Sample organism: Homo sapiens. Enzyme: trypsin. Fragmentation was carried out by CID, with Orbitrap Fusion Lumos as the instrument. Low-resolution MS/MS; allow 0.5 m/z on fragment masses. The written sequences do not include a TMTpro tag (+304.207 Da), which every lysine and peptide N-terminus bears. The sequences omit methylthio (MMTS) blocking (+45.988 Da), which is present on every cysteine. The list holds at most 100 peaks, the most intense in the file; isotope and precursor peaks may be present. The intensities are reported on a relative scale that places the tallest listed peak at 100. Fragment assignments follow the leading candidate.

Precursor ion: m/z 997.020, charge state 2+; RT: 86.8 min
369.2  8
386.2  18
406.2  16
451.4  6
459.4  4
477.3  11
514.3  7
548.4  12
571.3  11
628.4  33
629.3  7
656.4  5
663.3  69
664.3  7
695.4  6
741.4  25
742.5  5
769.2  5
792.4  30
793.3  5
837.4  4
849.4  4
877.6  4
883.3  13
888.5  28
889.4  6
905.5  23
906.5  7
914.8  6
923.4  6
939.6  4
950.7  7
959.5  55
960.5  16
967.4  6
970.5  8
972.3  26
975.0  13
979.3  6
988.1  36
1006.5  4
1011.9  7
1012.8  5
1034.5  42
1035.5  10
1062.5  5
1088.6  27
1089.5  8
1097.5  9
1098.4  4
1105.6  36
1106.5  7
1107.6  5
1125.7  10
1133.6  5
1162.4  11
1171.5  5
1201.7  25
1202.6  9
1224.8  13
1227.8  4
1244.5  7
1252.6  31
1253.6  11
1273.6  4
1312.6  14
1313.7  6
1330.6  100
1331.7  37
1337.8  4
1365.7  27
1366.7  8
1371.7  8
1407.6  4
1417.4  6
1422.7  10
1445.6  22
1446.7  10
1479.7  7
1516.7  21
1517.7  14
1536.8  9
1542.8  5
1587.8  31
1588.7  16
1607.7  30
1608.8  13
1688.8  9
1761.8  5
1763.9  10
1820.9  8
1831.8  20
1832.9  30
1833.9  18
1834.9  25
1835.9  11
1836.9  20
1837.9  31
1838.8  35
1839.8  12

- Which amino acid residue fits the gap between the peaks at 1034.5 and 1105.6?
  The observed gap, 71.1, agrees with the residue mass of alanine (A), 71.0.

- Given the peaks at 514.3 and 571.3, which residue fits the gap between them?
  For a gap of 57.0, the match is glycine (G), with residue mass 57.0.

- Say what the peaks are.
  386.2	y4
514.3	y6
571.3	y7
628.4	y8
741.4	y9
888.5	y10
959.5	y11
1088.6	y12
1201.7	y13
1330.6	y14
1445.6	y15
1516.7	y16
1587.8	y17
406.2	b1
477.3	b2
548.4	b3
663.3	b4
792.4	b5
905.5	b6
1034.5	b7
1105.6	b8
1252.6	b9
1365.7	b10
1422.7	b11
1479.7	b12
1536.8	b13
1607.7	b14
1761.8	b16
369.2	y4-17
1312.6	y14-18
459.4	b2-18
877.6	a6
1006.5	a7
1337.8	a10
988.1	parent-18^2
629.3	y8 M+1
664.3	b4 M+1
742.5	y9 M+1
793.3	b5 M+1
889.4	y10 M+1
906.5	b6 M+1
960.5	y11 M+1
1035.5	b7 M+1
1089.5	y12 M+1
1106.5	b8 M+1
1202.6	y13 M+1
1253.6	b9 M+1
1331.7	y14 M+1
1366.7	b10 M+1
1446.7	y15 M+1
1517.7	y16 M+1
1588.7	y17 M+1
1608.8	b14 M+1

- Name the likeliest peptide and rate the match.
  TAADELEAFLGGGAPGGR, 99%

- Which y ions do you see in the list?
  y4, y6, y7, y8, y9, y10, y11, y12, y13, y14, y15, y16 and y17.

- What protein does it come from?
  Rab-like protein 6 (RABL6, Q3YEC7), residues 702 to 719.